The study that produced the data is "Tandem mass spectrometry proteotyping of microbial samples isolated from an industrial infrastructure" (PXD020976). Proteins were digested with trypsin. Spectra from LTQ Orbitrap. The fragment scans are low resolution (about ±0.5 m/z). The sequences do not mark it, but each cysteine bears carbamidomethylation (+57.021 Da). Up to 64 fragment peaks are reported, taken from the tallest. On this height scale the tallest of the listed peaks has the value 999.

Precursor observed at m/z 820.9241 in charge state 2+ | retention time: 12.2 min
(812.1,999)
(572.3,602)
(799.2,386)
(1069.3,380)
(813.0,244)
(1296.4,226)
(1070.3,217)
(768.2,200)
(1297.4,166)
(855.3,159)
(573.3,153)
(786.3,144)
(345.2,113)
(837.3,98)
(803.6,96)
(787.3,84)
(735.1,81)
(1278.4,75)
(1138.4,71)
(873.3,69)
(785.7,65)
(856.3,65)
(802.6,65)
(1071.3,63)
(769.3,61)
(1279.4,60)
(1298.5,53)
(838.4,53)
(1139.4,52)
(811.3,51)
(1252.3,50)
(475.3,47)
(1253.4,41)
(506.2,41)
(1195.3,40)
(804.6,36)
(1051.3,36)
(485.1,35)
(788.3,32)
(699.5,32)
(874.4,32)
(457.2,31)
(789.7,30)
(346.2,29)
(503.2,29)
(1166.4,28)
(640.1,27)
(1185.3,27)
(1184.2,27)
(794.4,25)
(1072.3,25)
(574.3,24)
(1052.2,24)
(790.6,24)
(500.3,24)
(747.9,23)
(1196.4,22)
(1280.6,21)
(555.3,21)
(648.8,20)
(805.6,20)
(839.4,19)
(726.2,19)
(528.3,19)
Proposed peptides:
1. TAAGRDPVSPWGTPTK 0.99
Modifications: none
Calculated monoisotopic mass: 1639.8318 Da
Bonds covered: 8 of 15
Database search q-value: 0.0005
Protein: Large ribosomal subunit protein uL2 (rplB, B2UEL6)
Protein positions: 240-255
Observed mass: 1639.834 Da
Order not shown by the fragments: T1-A2, A3-R5, P7-V8, P10-W11, P14-K16
Fragment assignments: 345.2 = y3 | 503.2 = y5 | 786.3 = y7 | 873.3 = y8 | 1069.3 = y10 | 735.1 = y14 2+ | 457.2 = b5 | 572.3 = b6 | 768.2 = b8 | 855.3 = b9 | 1138.4 = b11 | 1195.3 = b12 | 1296.4 = b13 | 485.1 = y5-H2O | 1166.4 = y11-H2O | 555.3 = b6-NH3 | 837.3 = b9-H2O | 1278.4 = b13-H2O | 812.1 = parent-H2O 2+ | 573.3 = b6 isotope | 787.3 = y7 isotope | 874.4 = y8 isotope | 1070.3 = y10 isotope | 1139.4 = b11 isotope | 1196.4 = b12 isotope | 1297.4 = b13 isotope